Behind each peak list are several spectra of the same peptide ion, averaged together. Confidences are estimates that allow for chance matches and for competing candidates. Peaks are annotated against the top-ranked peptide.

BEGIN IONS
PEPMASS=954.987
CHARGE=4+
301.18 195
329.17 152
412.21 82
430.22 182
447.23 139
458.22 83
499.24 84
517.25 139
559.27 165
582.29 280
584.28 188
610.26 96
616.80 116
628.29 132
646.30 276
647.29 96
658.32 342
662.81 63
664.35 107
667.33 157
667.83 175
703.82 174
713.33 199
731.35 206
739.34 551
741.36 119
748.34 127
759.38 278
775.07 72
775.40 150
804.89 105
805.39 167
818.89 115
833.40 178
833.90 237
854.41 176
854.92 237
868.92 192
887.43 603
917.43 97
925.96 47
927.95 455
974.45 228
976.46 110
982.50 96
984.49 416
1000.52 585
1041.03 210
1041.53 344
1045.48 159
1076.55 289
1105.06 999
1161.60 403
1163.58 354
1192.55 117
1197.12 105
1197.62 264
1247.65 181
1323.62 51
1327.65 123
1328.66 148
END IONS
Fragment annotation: y3 (447.23), y4 (584.28), y5 (731.35), y6 (917.43), y7 (974.45), y8 (1045.48), y9 (1192.55), y13^2 (818.89), y14^2 (854.41), y15^2 (927.95), y16^2 (984.49), y17^2 (1041.03), y18^2 (1076.55), y19^2 (1105.06), y20^2 (1161.60), y21^2 (1197.12), y22^2 (1247.65), y23^2 (1327.65), b4 (329.17), b5 (430.22), b6 (517.25), b7 (646.30), b8 (759.38), b9 (887.43), b10 (1000.52), b11 (1163.58), b12 (1323.62), b5-18 (412.21), b6-18 (499.24), b7-18 (628.29), b8-18 (741.36), b10-18 (982.50), a4 (301.18), SELQ internal (458.22), b7 iso1 (647.29), y14^2 iso1 (854.92), y17^2 iso1 (1041.53), y21^2 iso1 (1197.62)
Potential peptides:
1. ASGITSELQLYC(+57.02)TAIGALIFASLMLFAGWFHYHK, 99%
Modified residues: carbamidomethylation on C12
Chemical formula: C180H266N42O46S2
Monoisotopic mass: 3815.9208 Da
Protein match: Photosystem I P700 chlorophyll a apoprotein A1 (psaA, P04966)
Residues: 148-181
Order not shown by the fragments: A1-I4, S22-L25, Y32-K34

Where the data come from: Taxonomy: Zea mays. Peptide fragmentation: CID.